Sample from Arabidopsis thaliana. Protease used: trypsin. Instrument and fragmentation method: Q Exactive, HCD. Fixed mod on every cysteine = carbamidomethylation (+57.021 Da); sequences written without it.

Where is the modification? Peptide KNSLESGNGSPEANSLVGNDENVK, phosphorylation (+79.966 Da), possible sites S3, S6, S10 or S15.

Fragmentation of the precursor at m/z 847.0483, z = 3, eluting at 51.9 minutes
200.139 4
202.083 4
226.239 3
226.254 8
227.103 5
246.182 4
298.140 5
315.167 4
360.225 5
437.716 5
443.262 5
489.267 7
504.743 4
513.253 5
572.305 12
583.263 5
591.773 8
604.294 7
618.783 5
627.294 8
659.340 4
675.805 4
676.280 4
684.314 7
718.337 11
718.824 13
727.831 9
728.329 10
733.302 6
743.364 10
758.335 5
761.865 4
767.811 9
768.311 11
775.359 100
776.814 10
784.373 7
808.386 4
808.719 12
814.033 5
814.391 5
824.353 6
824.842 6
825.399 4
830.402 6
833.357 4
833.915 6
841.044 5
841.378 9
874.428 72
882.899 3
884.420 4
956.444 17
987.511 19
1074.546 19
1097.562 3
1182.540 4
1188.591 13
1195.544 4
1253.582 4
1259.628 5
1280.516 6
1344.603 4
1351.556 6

The site turns out to be S10: KNSLESGNGS[+79.9663]PEANSLVGNDENVK. The ions b6 at 659.340 and b8 at 830.402 fit S10 and not S6. The signal assigned to y14^2 at 743.364, y10 at 1074.546 and y11 at 1188.591 is compatible with S10 and not with S15. The ion evidence from b4 at 443.262, b5 at 572.305 and b8 at 830.402 matches a modified S10 and not a modification on S3.

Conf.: 99%
Peak identities: 246.18 is y2 | 360.23 is y3 | 489.27 is y4 | 604.29 is y5 | 718.34 is y6 | 775.36 is y7 | 874.43 is y8 | 437.72 is y8^2 | 987.51 is y9 | 1074.55 is y10 | 1188.59 is y11 | 1259.63 is y12 | 743.36 is y14^2 | 443.26 is b4 | 572.31 is b5 | 659.34 is b6 | 830.40 is b8 | 1280.52 is b12 | 1351.56 is b13 | 676.28 is b13^2 | 733.30 is b14^2 | 776.81 is b15^2 | 833.36 is b16^2 | 882.90 is b17^2 | 758.34 is y7-NH3 | 956.44 is b10-H3PO4 | 1182.54 is b12-H3PO4 | 591.77 is b12-H3PO4^2 | 1253.58 is b13-H3PO4 | 627.29 is b13-H3PO4^2 | 684.31 is b14-H3PO4^2 | 727.83 is b15-H3PO4^2 | 767.81 is b15-H2O^2 | 768.31 is b15-NH3^2 | 784.37 is b16-H3PO4^2 | 824.35 is b16-H2O^2 | 824.84 is b16-NH3^2 | 833.92 is b17-H3PO4^2 | 814.39 is precursor-H3PO4^3 | 841.04 is precursor-H2O^3 | 841.38 is precursor-NH3^3 | 202.08 is int(NS) | 227.10 is int(PE) | 298.14 is int(PEA) | 315.17 is int(NSL) | 728.33 is b15-H3PO4^2 M+1